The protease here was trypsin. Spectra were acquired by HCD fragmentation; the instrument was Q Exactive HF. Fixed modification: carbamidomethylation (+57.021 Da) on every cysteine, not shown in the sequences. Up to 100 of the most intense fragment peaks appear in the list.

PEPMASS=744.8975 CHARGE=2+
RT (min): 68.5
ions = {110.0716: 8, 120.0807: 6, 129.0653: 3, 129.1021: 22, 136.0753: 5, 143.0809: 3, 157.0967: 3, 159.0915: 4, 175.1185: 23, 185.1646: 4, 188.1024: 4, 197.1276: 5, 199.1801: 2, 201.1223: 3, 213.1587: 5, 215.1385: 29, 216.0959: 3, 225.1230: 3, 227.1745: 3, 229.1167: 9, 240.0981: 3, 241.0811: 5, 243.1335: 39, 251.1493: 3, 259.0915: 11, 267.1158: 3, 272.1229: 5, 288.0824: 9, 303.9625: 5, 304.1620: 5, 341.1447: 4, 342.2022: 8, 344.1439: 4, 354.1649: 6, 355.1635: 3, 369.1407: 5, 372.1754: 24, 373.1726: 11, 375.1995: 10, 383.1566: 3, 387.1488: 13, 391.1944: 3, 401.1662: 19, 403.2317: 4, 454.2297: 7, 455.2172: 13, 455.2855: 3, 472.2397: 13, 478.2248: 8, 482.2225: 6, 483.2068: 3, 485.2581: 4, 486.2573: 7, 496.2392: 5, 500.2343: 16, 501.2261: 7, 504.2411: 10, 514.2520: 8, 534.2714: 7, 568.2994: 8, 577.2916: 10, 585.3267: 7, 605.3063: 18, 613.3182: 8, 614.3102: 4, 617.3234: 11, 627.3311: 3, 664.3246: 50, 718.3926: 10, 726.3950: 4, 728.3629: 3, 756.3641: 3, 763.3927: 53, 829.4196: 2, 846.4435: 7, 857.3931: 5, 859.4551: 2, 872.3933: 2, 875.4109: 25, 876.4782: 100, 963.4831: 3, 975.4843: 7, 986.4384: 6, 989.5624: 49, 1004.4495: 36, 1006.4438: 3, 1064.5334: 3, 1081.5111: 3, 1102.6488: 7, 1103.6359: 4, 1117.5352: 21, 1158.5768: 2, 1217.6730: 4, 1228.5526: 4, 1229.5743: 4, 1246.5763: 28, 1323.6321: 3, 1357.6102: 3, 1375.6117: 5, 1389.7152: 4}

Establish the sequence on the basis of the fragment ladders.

With a charge of 2+, the precursor at m/z 744.8975 amounts to 1487.780 Da as a neutral molecule.

We read the y series from the C-terminus, starting from water plus a proton (19.018):
y1 175.1185: +156.1007 = R
y2 304.1620: +129.0435 = E
y3 391.1944: +87.0324 = S
y4 478.2248: +87.0304 = S
y5 577.2916: +99.0668 = V
y6 664.3246: +87.0330 = S
y7 763.3927: +99.0681 = V
y8 876.4782: +113.0855 = L/I
y9 989.5624: +113.0842 = L/I
y10 1102.6488: +113.0864 = L/I
y11 1217.6730: +115.0242 = D
y13 1389.7152: +172.0422 = possibly D + G (order not shown)
From the last y ion to the whole peptide (MH+): 99.07 = V

b series read N-terminus first; origin at a proton (1.007):
b? 157.0967: +156.0894 = possibly R, or G + V (order not shown)
b? 272.1229: +115.0262 = D
b? 387.1488: +115.0259 = D
b? 500.2343: +113.0855 = L/I
b? 613.3182: +113.0839 = L/I
b? 726.3950: +113.0768 = L/I

The complement of y 1389.7152 lies 57.02 from b 157.0967: G

VGDDLILVSVSSER, calculated mass 1487.783 Da, is the peptide that was matched. The steps do not tell L from I, so the letters chosen there are not shown by the ladders.

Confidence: 99%
Assigned peaks:
y8: 876.48
y7: 763.39
y6: 664.32
y9: 989.56
y1: 175.12
a2: 129.10
int(GDDL): 401.17
b5: 500.23
a5: 472.24
b4: 387.15
y5: 577.29
int(GDD): 288.08
y4: 478.22
int(DLI): 342.20
b6: 613.32
a6: 585.33
y10: 1102.65
b5-H2O: 482.22
y2: 304.16
b3: 272.12
b4-H2O: 369.14
int(DDL): 344.14
b7: 726.40
y13: 1389.72
y11: 1217.67
int(DLIL): 455.29
y3: 391.19
b2: 157.10
y8-NH3: 859.46
Probably co-isolated: IEELEEEIEAER/2 at m/z 744.86, with b2 243.13, b3 372.18, y3 375.20, b4 485.26, y4 504.24, y5 617.32, y7 875.41, y8 1004.45, y9 1117.54, y10 1246.58, y11 1375.61